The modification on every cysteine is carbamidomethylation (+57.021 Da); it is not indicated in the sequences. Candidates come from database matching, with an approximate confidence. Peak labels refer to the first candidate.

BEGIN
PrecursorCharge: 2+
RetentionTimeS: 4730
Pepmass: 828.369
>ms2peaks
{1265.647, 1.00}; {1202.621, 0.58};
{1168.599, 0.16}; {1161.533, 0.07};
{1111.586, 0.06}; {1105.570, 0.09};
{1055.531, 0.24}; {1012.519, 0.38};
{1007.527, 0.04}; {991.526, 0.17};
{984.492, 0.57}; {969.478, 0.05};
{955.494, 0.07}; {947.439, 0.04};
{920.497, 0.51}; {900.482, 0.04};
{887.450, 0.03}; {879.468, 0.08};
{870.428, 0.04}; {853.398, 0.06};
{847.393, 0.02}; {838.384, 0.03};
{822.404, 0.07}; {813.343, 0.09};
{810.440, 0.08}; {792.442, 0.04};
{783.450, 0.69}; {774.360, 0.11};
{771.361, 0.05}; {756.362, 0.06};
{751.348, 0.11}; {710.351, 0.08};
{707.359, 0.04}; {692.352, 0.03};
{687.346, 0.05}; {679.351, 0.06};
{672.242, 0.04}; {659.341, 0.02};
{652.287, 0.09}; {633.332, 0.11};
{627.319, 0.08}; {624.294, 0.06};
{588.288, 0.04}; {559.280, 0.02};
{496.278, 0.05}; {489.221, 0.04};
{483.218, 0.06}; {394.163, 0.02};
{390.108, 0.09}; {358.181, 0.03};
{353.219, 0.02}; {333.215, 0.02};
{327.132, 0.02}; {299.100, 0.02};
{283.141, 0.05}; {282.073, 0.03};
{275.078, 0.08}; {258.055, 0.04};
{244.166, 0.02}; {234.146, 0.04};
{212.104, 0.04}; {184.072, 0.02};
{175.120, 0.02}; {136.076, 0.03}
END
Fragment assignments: y2 +SK at 234.146, y3 +V at 333.215, y4 +Y at 496.278, y5 +M at 627.319, y6 +M(ox) at 774.360, y8 +PL at 984.492, y9 +A at 1055.531, b2 +NC at 275.078, b3 +D at 390.108, b6 +PNA at 672.242, y8-CH4SO at 920.497, y9-CH4SO at 991.526, y10-CH4SO at 1105.570, y11-CH4SO at 1202.621, b2-NH3 at 258.055, internal-PNA at 283.141, internal-DPN at 327.132, internal-PLM(ox) at 358.181, internal-PLM(ox)M at 489.221, internal-PLM(ox)MY at 652.287, immonium Y at 136.076
Proposed peptides:
* NCDPNAPLM(ox)MYVSK (0.95)
Mods: oxidation on M9
Molecular formula: C69H110N18O23S3
Monoisotopic mass: 1654.7153 Da
Cleavages seen: 9 of 13
Taxon: Toxoplasma gondii
Order taken from the database: N1-C2, P4-N5, P7-L8, S13-K14

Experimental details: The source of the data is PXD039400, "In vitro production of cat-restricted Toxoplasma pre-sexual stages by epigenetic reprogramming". The study covers Homo sapiens and Toxoplasma gondii RH. Experimental condition: strain: RH AP2XII-1 mAID / AP2XI-2 mAID; material: infected human foreskin fibroblast cells; genotype: AP2XII-1 and AP2XI-2 conditional double knockdown (auxin-inducible degron); treatment: indole-3-acetic acid (AP2 depletion); time: 48 h; medium: DMEM with 10% fetal bovine serum. Proteins were subjected to digestion with trypsin. Mass spectrometer: Q Exactive HF.